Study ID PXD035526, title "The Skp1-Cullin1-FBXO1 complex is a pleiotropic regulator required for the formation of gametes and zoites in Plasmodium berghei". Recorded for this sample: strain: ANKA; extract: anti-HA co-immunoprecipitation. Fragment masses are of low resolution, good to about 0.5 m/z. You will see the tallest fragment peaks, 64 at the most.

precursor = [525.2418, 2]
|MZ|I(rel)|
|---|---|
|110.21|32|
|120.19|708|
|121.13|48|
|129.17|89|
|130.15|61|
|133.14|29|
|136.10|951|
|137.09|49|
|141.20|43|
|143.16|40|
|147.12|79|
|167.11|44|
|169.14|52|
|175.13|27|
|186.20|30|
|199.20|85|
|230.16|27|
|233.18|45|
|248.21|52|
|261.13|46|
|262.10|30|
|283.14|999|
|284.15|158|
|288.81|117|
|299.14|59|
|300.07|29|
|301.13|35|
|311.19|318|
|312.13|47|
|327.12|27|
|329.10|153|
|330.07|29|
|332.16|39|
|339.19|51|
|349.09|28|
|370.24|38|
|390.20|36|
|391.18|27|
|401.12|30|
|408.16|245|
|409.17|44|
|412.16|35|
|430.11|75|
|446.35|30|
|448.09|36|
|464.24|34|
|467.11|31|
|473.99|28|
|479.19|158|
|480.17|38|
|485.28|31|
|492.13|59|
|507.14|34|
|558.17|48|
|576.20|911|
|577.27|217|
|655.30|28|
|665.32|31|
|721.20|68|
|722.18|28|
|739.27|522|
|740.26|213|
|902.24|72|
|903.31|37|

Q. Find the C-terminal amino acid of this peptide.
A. It is lysine (K).

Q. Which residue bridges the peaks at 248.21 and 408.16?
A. The residue mass of cysteine (C) with carbamidomethylation is 160.03, which matches the gap of 159.95.

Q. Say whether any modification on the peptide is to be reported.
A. Yes. Reportable: carbamidomethylation on C6.

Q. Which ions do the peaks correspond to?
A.
- 147.12: y_1
- 248.21: y_2
- 408.16: y_3
- 479.19: y_4
- 576.20: y_5
- 288.81: y_5^2+
- 739.27: y_6
- 902.24: y_7
- 311.19: b_2
- 129.17: y_1-18
- 230.16: y_2-18
- 390.20: y_3-18
- 558.17: y_5-18
- 283.14: a_2
- 136.10: imm Y
- 409.17: y_3 13C
- 480.17: y_4 13C
- 577.27: y_5 13C
- 740.26: y_6 13C

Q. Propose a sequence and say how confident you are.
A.
  FYYPAC(+57.02)TK 99%

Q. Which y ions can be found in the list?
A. y1, y2, y3, y4, y5, y6 and y7.

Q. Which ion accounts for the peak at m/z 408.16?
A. The peak at m/z 408.16 belongs to y_3, i.e. the last 3 residues (CTK), charge 1+.

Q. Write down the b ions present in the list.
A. b2.